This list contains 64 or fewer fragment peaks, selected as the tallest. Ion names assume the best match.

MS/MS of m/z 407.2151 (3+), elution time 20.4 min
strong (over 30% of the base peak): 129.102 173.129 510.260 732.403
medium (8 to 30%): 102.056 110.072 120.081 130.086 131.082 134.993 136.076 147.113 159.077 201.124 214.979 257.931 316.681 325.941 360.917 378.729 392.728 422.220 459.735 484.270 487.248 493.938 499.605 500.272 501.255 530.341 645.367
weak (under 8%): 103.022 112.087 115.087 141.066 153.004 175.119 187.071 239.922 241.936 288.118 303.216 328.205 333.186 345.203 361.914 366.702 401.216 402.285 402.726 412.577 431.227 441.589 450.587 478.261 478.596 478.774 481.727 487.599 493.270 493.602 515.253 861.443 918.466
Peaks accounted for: 147.11 y_1 | 303.22 y_2 | 402.29 y_3 | 530.34 y_4 | 645.37 y_5 | 732.40 y_6 | 366.70 y_6^2 | 861.44 y_7 | 431.23 y_7^2 | 918.47 y_8 | 459.74 y_8^2 | 510.26 y_9^2 | 201.12 b_2 | 129.10 y_1-H2O | 130.09 y_1-NH3 | 422.22 y_7-H2O^2 | 501.26 y_9-H2O^2 | 173.13 a_2 | 401.22 p-H2O^3 | 131.08 int TG-CO | 141.07 int TG-H2O | 159.08 int TG | 187.07 int GE | 288.12 int TGE | 102.06 imm. E | 112.09 imm. R-NH3
Possible identities:
1. SLTGESDQVRK [99%]
Modifications: none
Share of listed intensity explained: 59%
Cleavages seen: 9 of 10
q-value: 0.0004
Precursor neutral mass: 1218.623 Da
Termini: one end was not made by the enzyme

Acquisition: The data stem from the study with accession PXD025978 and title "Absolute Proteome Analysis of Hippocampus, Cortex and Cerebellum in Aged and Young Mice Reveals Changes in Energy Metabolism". The origin of the sample is Mus musculus. Sample conditions: strain: C57BL/10J; extract: SDS lysate, MED FASP LysC and trypsin digest. Digestion was done with trypsin. Spectra from Q Exactive HF, fragmentation method HCD.